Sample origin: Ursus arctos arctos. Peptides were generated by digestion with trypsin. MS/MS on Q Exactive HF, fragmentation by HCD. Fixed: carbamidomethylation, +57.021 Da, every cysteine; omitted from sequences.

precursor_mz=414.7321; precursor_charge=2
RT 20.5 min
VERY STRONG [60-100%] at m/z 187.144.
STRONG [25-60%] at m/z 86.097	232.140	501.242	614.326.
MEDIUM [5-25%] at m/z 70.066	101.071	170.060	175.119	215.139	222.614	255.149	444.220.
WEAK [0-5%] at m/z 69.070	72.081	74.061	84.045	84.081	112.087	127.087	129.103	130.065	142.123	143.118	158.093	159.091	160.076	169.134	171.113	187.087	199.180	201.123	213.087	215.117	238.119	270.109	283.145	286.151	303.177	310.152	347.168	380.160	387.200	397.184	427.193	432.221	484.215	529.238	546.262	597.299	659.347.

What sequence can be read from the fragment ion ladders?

Precursor record: m/z 414.7321 | charge 2+ | neutral mass 827.450 Da.

y ladder as read from the C-terminus, with water plus a proton (19.018) as the base:
y1 175.119: +156.101 = R
y2 232.140: +57.021 = G
y3 347.168: +115.028 = D
y4 444.220: +97.052 = P
y5 501.242: +57.022 = G
y6 614.326: +113.084 = L/I
The gap from the last y ion to the whole peptide (MH+) is 214.13, which corresponds to maybe L/I + T; order not shown

Reading, N- to C-terminus: {214.13}LGPDGR (unresolved stretches are given as masses). Leu and Ile weigh the same, so both are written L.

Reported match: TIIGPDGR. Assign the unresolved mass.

TI accounts for the 214.13 gap (calc. 214.132).
Peptide mass: 827.450 Da (calculated).

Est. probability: 0.99
Interpreted peaks: imm P at 70.066 | a1 at 74.061 | imm L/I at 86.097 | imm R-NH3 at 112.087 | internal-IG-CO at 143.118 | y1-NH3 at 158.093 | internal-IG at 171.113 | y1 at 175.119 | a2 at 187.144 | internal-PD at 213.087 | y2-NH3 at 215.117 | b2 at 215.139 | y4^2+ at 222.614 | y2 at 232.140 | internal-GPD at 270.109 | y3 at 347.168 | y4-NH3 at 427.193 | y4 at 444.220 | y5-NH3 at 484.215 | y5 at 501.242 | y6-NH3 at 597.299 | y6 at 614.326